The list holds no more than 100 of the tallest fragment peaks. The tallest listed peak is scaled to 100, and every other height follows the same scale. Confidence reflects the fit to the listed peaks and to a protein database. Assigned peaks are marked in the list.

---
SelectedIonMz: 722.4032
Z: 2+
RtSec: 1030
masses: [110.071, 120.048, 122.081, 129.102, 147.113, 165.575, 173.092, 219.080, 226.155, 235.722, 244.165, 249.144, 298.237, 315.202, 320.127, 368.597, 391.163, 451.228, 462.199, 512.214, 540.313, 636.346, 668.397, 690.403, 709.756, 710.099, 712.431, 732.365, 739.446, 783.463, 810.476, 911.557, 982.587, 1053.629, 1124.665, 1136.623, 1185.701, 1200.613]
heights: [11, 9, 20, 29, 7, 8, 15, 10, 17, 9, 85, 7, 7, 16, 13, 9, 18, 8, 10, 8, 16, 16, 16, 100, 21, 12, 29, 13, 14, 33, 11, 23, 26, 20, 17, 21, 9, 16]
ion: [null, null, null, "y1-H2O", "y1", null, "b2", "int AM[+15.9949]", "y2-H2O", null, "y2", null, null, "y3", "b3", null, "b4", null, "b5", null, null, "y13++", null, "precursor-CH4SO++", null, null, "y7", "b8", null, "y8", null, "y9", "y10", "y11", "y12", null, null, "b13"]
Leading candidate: TAM[+15.9949]AAAKAPTKAAPK
How sure: 99%
Modified residues: oxidation on M3; Formula: C62H110N18O19S; Error: +0.2 ppm; Share of listed intensity explained: 70%; Cleavages seen: 10 of 14; Source protein: Large ribosomal subunit protein eL24 (RPL24, P83731); Residues: 125-139; Stretches of unproven order: T1-A2, P9-A12

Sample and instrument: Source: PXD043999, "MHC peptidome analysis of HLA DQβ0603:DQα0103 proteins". Species sampled: Homo sapiens. Keep in mind that nobody digested this sample with a protease before measuring it. Recorded with HCD fragmentation (instrument: Q Exactive).